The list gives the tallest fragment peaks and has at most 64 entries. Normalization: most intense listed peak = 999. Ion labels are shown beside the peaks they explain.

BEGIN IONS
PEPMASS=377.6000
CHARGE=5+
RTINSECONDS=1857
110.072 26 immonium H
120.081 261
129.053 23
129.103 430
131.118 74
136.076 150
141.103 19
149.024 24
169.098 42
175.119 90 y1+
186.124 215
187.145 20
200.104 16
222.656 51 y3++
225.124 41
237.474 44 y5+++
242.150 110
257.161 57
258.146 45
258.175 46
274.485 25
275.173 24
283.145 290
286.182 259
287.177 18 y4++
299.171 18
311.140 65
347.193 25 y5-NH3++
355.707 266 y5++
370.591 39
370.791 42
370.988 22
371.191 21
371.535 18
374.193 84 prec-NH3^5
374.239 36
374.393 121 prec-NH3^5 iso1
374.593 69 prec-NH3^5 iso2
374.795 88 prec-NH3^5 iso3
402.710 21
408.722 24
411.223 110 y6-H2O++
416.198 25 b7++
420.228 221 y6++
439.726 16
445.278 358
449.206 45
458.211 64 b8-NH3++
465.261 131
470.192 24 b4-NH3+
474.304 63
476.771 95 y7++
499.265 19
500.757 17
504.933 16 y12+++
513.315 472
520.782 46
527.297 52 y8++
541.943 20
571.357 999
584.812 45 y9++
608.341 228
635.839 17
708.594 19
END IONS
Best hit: KDQDKTDTLEHELRR (99%)
Mods: none | Molecular formula: C77H130N26O29 | Monoisotopic mass: 1882.9497 Da | Protein's organism: Homo sapiens | Residues the ladder does not order: K1-Q3, D4-T6, L13-R14

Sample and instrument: Sample origin: Homo sapiens. Proteolytic enzyme: trypsin. The fragmentation method was HCD.